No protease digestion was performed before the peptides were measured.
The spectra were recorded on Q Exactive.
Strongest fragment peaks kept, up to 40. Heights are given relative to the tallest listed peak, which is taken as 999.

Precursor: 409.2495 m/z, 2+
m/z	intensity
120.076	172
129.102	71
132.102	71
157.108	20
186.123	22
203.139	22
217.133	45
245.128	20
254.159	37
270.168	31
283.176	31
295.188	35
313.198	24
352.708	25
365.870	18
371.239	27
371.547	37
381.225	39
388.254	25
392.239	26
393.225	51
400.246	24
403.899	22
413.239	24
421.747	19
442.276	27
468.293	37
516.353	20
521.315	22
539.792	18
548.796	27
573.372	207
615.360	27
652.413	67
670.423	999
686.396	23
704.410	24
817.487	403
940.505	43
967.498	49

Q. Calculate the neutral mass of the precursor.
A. 816.484 Da, from (m/z − 1.00728) × 2.

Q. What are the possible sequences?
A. FPGKGKAL
Estimated confidence: 0.99
Runners-up: nothing close

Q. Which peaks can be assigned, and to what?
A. y1 = 132.102, GK internal = 186.123, y2 = 203.139, a2 = 217.133, b2 = 245.128, PGK internal = 283.176, GKGK internal = 371.239, y4 = 388.254, p-H2O++ = 400.246, PGKGK internal = 468.293, y5 = 516.353, y6 = 573.372, b6 = 615.360, y7 = 670.423, b7 = 686.396, p = 817.487

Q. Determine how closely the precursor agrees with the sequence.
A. m/z (calc) = 409.2502; error = -1.6 ppm.

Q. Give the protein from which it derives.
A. Eukaryotic translation initiation factor 4 gamma 2 (EIF4G2, P78344), residues 877 to 884.

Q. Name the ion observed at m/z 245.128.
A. At m/z 245.128: b2, corresponding to the first 2 residues (FP), charge 1+.

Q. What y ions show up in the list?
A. y1, y2, y4, y5, y6 and y7.